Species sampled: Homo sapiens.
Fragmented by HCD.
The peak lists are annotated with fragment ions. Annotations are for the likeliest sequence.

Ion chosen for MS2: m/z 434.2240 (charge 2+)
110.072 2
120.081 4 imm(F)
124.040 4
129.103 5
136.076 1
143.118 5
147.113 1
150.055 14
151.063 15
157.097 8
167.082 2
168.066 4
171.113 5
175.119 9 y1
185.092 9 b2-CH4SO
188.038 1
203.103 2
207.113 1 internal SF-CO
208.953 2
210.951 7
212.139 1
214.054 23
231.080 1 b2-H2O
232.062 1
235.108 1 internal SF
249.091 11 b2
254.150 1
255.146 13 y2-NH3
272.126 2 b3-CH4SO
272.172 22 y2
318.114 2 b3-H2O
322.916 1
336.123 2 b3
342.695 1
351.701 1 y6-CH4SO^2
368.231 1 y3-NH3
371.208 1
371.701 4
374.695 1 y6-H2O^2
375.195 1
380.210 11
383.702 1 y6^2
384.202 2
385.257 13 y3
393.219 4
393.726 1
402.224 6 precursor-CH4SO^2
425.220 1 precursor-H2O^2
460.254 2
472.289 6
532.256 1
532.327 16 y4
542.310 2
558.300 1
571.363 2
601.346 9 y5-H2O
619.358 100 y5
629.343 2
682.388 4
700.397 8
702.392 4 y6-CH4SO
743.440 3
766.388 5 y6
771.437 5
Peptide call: TM[Oxidation]SFLPR, 0.99
Chemical formula: C38H62N10O11S | Calculated monoisotopic mass: 866.4320 Da | Intensity explained: 58% | Order taken from the database: none